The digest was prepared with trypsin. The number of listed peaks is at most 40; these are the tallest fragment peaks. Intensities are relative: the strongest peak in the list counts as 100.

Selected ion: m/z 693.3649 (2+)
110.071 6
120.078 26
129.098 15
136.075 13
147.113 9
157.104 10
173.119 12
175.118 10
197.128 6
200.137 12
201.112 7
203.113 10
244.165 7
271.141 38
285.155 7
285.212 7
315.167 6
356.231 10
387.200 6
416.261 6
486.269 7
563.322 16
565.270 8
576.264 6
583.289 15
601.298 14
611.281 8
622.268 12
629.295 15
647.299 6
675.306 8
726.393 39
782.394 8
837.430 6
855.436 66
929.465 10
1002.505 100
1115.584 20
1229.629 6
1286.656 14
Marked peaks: 175.118 = y1 +R; 416.261 = y3 +LQ; 563.322 = y4 +F; 726.393 = y5 +Y; 855.436 = y6 +E; 1002.505 = y7 +F; 1115.584 = y8 +L; 1229.629 = y9 +N; 1286.656 = y10 +G; 271.141 = b3 +VGN; 837.430 = y6-H2O; 285.155 = int. GNL; 120.078 = immonium F; 136.075 = immonium Y
Best match: VGNLFEYFLQR - almost certain
Chemical formula: C66H96N16O17
Theoretical neutral mass: 1384.7139 Da
Mass error: +0.9 ppm
Explained intensity: 61%
Bond coverage: 9 of 10
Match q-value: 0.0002
Measured neutral mass: 1384.715 Da
Cleavage: one end was not made by the enzyme
Residues the ladder does not order: L9-Q10